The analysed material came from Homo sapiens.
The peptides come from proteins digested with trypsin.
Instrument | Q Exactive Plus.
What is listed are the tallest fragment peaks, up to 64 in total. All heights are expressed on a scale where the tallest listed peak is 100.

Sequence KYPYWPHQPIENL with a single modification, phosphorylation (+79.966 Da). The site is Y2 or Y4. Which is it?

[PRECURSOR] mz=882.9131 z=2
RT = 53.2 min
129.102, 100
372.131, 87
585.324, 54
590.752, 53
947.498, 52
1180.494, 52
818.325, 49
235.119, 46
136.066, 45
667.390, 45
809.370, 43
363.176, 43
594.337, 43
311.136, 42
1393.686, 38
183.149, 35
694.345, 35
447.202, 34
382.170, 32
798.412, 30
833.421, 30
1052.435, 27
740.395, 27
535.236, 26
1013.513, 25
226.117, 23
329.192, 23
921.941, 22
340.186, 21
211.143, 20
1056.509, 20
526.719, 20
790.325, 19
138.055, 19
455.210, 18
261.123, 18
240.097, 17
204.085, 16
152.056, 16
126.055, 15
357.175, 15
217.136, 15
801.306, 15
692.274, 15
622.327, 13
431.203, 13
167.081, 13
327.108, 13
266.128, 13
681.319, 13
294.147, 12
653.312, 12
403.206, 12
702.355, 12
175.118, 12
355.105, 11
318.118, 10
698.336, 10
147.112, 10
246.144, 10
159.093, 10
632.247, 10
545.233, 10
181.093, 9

The modification is assigned to Y2: KY[+79.9663]PYWPHQPIENL. The fragment evidence, b2+ at 372.131 and y11+ at 1393.686, agrees with Y2 but not with Y4.

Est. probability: 99%
Peak identities: imm. W 159.093 | y2+ 246.144 | internal-PIE 340.186 | b2-NH3+ 355.105 | y3-H2O+ 357.175 | internal-PHQ 363.176 | b2+ 372.131 | internal-PYW 447.202 | b7++ 526.719 | y5+ 585.324 | b8++ 590.752 | b4+ 632.247 | internal-PHQPIE 702.355 | a5+ 790.325 | b5-NH3+ 801.306 | internal-PYWPHQ 809.370 | b5+ 818.325 | y7-NH3+ 833.421 | y8+ 947.498 | b7+ 1052.435 | b8+ 1180.494 | y11+ 1393.686